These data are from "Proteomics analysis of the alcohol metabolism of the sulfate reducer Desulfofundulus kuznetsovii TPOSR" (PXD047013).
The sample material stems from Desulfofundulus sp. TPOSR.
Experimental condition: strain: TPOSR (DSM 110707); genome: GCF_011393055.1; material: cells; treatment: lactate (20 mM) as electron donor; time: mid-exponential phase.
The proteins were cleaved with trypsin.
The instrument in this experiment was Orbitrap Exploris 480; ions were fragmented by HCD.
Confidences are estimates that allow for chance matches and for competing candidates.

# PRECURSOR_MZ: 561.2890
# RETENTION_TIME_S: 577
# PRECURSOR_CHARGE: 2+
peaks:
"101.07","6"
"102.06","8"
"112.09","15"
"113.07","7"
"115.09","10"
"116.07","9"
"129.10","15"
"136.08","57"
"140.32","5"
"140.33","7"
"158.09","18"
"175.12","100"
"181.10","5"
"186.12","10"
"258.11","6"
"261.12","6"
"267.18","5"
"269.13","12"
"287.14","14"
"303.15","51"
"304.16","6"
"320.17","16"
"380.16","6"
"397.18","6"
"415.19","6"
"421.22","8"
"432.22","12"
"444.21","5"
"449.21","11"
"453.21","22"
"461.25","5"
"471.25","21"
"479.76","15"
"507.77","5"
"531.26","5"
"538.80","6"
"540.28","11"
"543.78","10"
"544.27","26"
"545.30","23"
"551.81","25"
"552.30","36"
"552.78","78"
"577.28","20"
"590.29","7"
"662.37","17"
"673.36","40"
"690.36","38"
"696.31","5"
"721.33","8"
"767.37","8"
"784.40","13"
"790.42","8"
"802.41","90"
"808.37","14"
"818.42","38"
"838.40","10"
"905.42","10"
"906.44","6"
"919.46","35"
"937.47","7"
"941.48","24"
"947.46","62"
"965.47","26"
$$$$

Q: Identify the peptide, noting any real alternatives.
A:
  YREQLQER: secure

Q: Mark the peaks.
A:
* 175.12 = y_1
* 802.41 = y_6
* 552.78 = p-NH3++
* 947.46 = b_7
* 136.08 = imm Y
* 303.15 = b_2-NH3
* 673.36 = y_5
* 818.42 = b_6
* 690.36 = b_5
* 919.46 = a_7
* 941.48 = y_7-NH3
* 545.30 = y_4
* 471.25 = y_7-NH3++
* 577.28 = b_4
* 158.09 = y_1-NH3
* 320.17 = b_2
* 479.76 = y_7++
* 112.09 = imm R-NH3
* 287.14 = y_2-NH3
* 784.40 = y_6-H2O
* 432.22 = y_3
* 449.21 = b_3
* 790.42 = a_6
* 421.22 = a_3
* 102.06 = imm E
* 258.11 = internal-EQ
* 415.19 = y_3-NH3
* 101.07 = imm Q
* 304.16 = y_2

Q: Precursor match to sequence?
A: Compared with the calculated m/z (561.2885), the error amounts to +0.8 ppm.

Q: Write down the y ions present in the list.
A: y1, y2, y3, y4, y5, y6 and y7.